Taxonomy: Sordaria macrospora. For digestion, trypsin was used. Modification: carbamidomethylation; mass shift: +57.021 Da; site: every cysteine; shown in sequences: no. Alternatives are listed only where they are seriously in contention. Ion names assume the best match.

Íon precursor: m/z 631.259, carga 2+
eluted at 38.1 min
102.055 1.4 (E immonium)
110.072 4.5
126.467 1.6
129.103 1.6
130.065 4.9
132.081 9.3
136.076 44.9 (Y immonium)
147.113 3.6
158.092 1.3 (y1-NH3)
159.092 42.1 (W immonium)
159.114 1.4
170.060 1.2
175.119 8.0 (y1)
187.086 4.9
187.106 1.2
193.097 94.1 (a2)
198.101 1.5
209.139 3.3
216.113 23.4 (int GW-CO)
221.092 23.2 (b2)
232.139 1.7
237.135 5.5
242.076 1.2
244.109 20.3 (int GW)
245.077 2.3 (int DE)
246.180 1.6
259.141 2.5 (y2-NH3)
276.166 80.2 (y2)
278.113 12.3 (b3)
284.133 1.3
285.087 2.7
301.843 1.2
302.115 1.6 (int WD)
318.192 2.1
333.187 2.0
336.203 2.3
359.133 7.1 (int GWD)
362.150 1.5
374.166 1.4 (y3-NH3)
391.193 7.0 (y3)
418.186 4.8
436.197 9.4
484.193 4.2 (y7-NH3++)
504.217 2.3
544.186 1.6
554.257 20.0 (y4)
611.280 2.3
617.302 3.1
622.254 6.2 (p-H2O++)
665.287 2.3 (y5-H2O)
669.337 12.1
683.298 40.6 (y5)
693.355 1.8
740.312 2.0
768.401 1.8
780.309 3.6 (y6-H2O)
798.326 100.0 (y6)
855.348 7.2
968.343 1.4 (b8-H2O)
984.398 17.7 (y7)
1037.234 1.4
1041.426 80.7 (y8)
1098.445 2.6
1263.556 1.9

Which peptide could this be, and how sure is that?
GYGWDEYDTR, confident, 99%
Probable co-eluting peptide: HVVFGEVADDQSM(+15.99)NVVK (3+), giving y1 147.113, b2 237.135, y2 246.180, b3 336.203, b6 669.337, y6 693.355, b7 768.401